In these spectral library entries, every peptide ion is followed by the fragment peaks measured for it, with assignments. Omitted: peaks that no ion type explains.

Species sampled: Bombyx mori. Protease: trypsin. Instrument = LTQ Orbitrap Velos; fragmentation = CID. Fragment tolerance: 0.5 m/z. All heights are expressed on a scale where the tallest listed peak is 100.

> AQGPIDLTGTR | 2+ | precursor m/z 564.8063
183.1 (6) b2-NH3
200.2 (14) b2
240.3 (2) b3-NH3
257.2 (4) b3
333.3 (7) y3
354.2 (2) b4
434.3 (11) y4
450.4 (4) b5-NH3
465.5 (11) y9++
467.4 (5) b5
547.4 (46) y5
548.2 (6) y5 iso1
582.4 (3) b6
662.5 (14) y6
663.5 (3) y6 iso1
695.5 (4) b7
796.5 (3) b8
872.7 (15) y8
873.7 (8) y8 iso1
912.7 (4) y9-NH3
929.6 (100) y9
930.6 (38) y9 iso1
Est. probability: 99%

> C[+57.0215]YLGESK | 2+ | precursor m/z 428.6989
136.1 (5) immonium Y
147.1 (3) y1
234.2 (42) y2
296.2 (34) a2
324.3 (32) b2
345.3 (2) y3-H2O
437.3 (25) b3
438.4 (3) b3 iso1
533.4 (100) y5
534.4 (25) y5 iso1
605.3 (4) b5-H2O
623.4 (20) b5
624.5 (7) b5 iso1
696.5 (3) y6
Est. probability: 95%